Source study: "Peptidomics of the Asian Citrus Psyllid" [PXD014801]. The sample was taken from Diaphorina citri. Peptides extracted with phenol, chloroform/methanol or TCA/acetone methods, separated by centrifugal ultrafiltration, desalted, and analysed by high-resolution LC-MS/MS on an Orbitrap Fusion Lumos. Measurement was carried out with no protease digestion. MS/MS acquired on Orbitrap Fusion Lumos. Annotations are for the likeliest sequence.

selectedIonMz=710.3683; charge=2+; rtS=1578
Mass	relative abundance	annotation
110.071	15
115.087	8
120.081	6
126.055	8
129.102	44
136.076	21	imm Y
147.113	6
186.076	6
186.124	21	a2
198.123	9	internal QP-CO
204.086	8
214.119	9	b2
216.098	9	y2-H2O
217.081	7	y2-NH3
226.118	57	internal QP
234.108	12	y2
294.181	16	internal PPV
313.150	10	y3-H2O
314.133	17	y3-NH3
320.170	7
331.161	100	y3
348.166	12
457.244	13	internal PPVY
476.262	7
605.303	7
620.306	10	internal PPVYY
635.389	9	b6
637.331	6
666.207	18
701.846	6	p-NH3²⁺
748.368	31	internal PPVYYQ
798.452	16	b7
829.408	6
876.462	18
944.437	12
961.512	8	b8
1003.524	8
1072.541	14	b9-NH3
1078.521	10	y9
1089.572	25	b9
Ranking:
* NVKPPVYYQPQS, 0.99
Formula: C66H98N16O19
Calculated mass: 1418.7194 Da
Precursor mass error: +1.9 ppm
Bond coverage: 7 of 11
Neutral mass: 1418.722 Da
Residues whose order the peaks leave open: N1-V2, P4-V6, Q11-S12